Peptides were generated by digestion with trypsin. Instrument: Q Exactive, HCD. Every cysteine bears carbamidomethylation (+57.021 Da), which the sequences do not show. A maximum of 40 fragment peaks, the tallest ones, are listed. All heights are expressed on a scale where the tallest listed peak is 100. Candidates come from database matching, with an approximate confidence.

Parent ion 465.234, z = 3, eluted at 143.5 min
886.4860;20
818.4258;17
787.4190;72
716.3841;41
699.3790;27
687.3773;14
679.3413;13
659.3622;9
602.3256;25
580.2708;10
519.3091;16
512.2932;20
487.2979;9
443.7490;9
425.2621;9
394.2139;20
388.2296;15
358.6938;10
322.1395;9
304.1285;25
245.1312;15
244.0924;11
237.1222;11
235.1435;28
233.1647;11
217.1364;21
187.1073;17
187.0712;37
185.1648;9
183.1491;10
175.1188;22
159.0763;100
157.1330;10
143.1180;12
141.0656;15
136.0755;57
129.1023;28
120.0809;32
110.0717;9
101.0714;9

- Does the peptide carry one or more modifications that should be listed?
  Modifications to report: none.

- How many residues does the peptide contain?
  The peptide has 13 residues.

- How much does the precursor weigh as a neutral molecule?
  1392.680 Da. Working: subtract the proton mass 1.00728 from the m/z, then multiply by 3.

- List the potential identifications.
  DAGTYVAGFSHLR (firm)

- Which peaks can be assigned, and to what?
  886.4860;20 y8
818.4258;17 unknown
787.4190;72 y7
716.3841;41 y6
699.3790;27 unknown
687.3773;14 unknown
679.3413;13 unknown
659.3622;9 y5
602.3256;25 unknown
580.2708;10 unknown
519.3091;16 unknown
512.2932;20 y4
487.2979;9 unknown
443.7490;9 y8²⁺
425.2621;9 y3
394.2139;20 y7²⁺
388.2296;15 unknown
358.6938;10 y6²⁺
322.1395;9 internal GTY
304.1285;25 internal GTY-H2O
245.1312;15 unknown
244.0924;11 b3
237.1222;11 unknown
235.1435;28 unknown
233.1647;11 unknown
217.1364;21 unknown
187.1073;17 unknown
187.0712;37 b2
185.1648;9 unknown
183.1491;10 unknown
175.1188;22 y1
159.0763;100 a2
157.1330;10 unknown
143.1180;12 unknown
141.0656;15 unknown
136.0755;57 Y immonium
129.1023;28 unknown
120.0809;32 F immonium
110.0717;9 H immonium
101.0714;9 unknown